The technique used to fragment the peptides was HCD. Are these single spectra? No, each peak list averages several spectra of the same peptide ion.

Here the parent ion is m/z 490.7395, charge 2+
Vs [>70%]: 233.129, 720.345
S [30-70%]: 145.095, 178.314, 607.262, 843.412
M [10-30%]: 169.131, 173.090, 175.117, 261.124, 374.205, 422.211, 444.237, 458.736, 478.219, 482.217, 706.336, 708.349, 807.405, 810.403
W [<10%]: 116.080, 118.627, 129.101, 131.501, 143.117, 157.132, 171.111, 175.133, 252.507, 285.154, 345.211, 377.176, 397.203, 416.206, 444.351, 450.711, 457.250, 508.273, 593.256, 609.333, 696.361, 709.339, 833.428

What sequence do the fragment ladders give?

The precursor, m/z 490.7395 with charge state 2+, has neutral mass 979.464 Da.

y series (read from the C-terminus; start 19.018, water plus a proton):
y1 175.117: +156.099 = R
y3 377.176: +202.059 = tentatively A + M, or C + V, or D + S, order unknown
y4 478.219: +101.043 = T
y5 607.262: +129.043 = E
y6 720.345: +113.083 = L/I
y7 833.428: +113.083 = L/I
The gap from the last y ion to the whole peptide (MH+) is 147.04, which corresponds to M(+15.99)

b ions in order from the N-terminus, measured from a proton (1.007):
b2 261.124: +260.117 = tentatively L/I + M(+15.99), or P + Y, order unknown
b3 374.205: +113.081 = L/I

Partial sequence: M[Oxidation]LLET{202.059}R. L = Leu or Ile.

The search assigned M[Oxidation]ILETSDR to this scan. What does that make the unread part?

SD accounts for the 202.059 gap (calc. 202.059).
The peptide's calculated mass is 979.464 Da.

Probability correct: 99%
Annotated peaks:
y6: 720.35
a2: 233.13
y5: 607.26
y4: 478.22
b2: 261.12
y1: 175.12
p-CH4SO++: 458.74
p-NH3++: 482.22
b3: 374.21
y7: 833.43
y3: 377.18